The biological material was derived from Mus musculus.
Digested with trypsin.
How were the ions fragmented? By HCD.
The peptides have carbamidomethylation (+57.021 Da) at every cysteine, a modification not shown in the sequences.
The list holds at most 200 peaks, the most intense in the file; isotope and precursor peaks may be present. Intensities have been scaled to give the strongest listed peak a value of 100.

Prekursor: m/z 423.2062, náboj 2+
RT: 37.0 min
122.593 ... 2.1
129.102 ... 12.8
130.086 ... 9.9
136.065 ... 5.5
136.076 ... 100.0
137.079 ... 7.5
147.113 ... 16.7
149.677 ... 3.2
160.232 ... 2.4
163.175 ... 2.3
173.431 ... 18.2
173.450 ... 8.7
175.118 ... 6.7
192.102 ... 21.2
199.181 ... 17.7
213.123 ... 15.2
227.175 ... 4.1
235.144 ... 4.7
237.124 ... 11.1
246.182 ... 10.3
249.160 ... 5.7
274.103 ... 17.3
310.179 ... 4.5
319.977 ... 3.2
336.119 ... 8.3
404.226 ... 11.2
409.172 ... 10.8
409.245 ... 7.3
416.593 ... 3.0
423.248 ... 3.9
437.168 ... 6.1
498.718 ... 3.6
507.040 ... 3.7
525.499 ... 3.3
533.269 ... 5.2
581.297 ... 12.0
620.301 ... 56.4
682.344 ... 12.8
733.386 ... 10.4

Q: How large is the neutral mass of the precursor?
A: Neutral mass = 2 × (m/z − 1.00728) = 844.398 Da.

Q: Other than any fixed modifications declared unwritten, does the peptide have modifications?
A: Negative.

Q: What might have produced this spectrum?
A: YTGDYVK 0.99

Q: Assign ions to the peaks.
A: y1-H2O 129.10 | y1-NH3 130.09 | Imm-Y 136.08 | Imm-Y M+1 137.08 | y1 147.11 | a2 237.12 | y2 246.18 | int TGD 274.10 | int GDY 336.12 | a4 409.17 | y3 409.25 | b4 437.17 | y5 581.30 | y6 682.34

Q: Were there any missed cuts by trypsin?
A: Count: 0.

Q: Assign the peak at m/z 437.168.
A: At m/z 437.168: b4, corresponding to the first 4 residues (YTGD), charge 1+.

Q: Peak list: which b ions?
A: b4.

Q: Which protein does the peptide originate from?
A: Radial spoke head 1 homolog (Rsph1, Q8VIG3), residues 67 to 73.